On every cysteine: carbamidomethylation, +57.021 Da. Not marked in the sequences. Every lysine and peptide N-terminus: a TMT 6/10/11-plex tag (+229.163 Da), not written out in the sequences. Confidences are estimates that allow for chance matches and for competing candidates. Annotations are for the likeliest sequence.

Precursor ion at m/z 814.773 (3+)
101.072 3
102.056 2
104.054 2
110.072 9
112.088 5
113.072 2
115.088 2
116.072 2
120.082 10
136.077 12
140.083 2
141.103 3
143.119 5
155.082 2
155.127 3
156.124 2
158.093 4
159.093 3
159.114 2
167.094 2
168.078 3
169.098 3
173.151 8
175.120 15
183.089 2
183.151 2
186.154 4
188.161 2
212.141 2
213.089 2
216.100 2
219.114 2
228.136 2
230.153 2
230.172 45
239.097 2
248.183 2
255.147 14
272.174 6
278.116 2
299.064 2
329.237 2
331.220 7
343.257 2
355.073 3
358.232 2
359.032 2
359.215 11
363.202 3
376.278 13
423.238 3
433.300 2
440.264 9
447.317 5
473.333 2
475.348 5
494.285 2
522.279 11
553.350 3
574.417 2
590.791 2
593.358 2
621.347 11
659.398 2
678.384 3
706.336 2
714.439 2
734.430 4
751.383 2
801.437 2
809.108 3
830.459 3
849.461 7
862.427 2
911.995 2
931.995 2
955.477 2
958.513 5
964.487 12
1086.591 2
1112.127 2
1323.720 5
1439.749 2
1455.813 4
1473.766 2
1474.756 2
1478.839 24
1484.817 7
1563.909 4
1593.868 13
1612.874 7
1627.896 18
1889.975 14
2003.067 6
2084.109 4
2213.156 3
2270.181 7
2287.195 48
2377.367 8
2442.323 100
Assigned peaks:
ion	m/z
y1	175.120
y2	272.174
y4	440.264
y5	553.350
y7	830.459
y8	958.513
y10	1478.839
y11	1593.868
y15	2084.109
b1	359.215
b2	522.279
b3	621.347
b4	734.430
b5	849.461
b6	964.487
b8	1484.817
b9	1612.874
b11	1889.975
b12	2003.067
y1-17	158.093
y2-17	255.147
y4-17	423.238
a1	331.220
a2	494.285
a3	593.358
parent-17^3+	809.108
parent	2442.323
int. DDYK	751.383
immonium Q	101.072
immonium R-17	112.088
immonium Y	136.077
intact tag	230.172
First choice: Q(deam)YVIDDYKQYNLPAPR [99%]
Modifications: deamidation on Q1
Explained intensity: 59%
Backbone bonds with an ion: 12 of 15
Taxon: Cupriavidus necator
Residues whose order the peaks leave open: Y7-K8, Y10-N11, P13-A14

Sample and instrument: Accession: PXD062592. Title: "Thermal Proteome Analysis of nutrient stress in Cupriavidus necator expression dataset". Taxonomy: Cupriavidus necator H16. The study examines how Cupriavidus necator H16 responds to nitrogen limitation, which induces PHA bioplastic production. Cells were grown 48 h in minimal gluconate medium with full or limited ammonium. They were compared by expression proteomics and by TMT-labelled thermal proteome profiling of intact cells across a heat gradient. Sample details: strain: H16; material: cells. Protease used: trypsin. Instrument | Q Exactive. Fragment peaks have been charge-reduced to 1+ wherever their charge could be determined.